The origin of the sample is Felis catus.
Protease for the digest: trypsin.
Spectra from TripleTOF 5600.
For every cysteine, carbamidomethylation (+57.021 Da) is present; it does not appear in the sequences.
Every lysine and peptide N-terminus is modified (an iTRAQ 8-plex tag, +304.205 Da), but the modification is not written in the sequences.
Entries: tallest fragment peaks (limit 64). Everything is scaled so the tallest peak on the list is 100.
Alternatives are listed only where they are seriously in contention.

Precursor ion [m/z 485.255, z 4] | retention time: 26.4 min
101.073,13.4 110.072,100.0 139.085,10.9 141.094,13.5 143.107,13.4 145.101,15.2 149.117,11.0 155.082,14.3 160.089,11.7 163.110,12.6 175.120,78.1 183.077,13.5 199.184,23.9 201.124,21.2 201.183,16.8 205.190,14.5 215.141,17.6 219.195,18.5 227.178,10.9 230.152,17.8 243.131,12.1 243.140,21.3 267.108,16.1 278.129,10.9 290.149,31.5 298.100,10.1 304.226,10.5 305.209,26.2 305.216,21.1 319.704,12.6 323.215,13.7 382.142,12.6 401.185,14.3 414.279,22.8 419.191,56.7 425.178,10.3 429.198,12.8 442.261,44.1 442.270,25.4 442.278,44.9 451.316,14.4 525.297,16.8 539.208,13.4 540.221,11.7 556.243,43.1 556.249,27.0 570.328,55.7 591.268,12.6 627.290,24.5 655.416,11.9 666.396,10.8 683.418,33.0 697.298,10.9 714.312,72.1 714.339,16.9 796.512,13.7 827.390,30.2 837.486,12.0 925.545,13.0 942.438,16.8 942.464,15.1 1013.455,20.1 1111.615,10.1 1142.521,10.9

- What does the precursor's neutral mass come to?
  With 1.00728 as the proton mass, (m/z − 1.00728) × 4 = 1936.991 Da.

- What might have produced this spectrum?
  HQLLEADISAHEDR
Confidence: very high
Runners-up: -

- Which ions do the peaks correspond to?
  immonium H = 110.07, y1 = 175.12, y6 = 714.31, y3 = 419.19, b2 = 570.33, b3 = 683.42, y2 = 290.15, y7 = 827.39, y4 = 556.25, b1 = 442.27, y5 = 627.29, a1 = 414.28, IS internal = 201.12, intact tag = 305.22, y9 = 1013.46, y8 = 942.44, HE internal = 267.11, y3-18 = 401.19, b4 = 796.51, immonium Q = 101.07, b5 = 925.55, LEAD internal = 429.20, a3 = 655.42, LL internal = 227.18, y6-17 = 697.30, y10 = 1142.52, b3-17 = 666.40, SAHE internal = 425.18, b7 = 1111.62

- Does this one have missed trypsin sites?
  No, none.

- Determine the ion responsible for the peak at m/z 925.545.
  m/z 925.545 is due to b5, that is, the first 5 residues (HQLLE), charge 1+.

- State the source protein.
  Spectrin alpha, non-erythrocytic 1 (SPTAN1, A0ABI8AFI9), residues 1705 to 1718.

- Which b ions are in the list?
  b1, b2, b3, b4, b5 and b7.